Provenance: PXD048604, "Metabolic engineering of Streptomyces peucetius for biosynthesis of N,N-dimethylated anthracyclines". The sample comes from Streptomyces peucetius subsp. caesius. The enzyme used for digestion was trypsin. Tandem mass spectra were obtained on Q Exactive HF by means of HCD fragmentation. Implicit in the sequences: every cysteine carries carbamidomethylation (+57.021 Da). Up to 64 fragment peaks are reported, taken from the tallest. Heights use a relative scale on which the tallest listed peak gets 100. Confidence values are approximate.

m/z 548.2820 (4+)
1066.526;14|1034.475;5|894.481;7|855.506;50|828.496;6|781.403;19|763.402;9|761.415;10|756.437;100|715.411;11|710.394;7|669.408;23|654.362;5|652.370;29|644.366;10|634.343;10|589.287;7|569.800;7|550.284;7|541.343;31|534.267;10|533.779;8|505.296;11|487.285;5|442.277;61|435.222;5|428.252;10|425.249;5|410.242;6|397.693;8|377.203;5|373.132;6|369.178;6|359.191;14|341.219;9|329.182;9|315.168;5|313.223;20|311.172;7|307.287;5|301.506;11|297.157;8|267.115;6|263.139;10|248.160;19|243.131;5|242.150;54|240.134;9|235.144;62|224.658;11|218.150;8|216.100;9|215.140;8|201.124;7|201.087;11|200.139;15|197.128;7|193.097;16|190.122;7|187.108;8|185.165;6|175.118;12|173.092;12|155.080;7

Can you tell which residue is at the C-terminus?
Lysine [K].

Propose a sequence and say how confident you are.
1. YVAKELGYAEGDIEFKETK, very strong

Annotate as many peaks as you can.
  235.144 a2
  248.160 y2
  263.139 b2
  311.172 int(AKE-H2O)
  329.182 int(AKE)
  359.191 y3-H2O
  373.132 int(AEGD)
  377.203 y3
  487.285 y4-H2O
  505.296 y4
  533.779 y9++
  589.287 y10-H2O++
  652.370 y5
  761.415 b7
  763.402 y6-H2O
  781.403 y6
  894.481 y7
  1066.526 y9
Probably mixed in: AGIVSQVPLGR/2 at m/z 548.83, with y1 175.118, b3 242.150, b4 341.219, b5 428.252, y4 442.277, y5 541.343, y6 669.408, y7 756.437, y8 855.506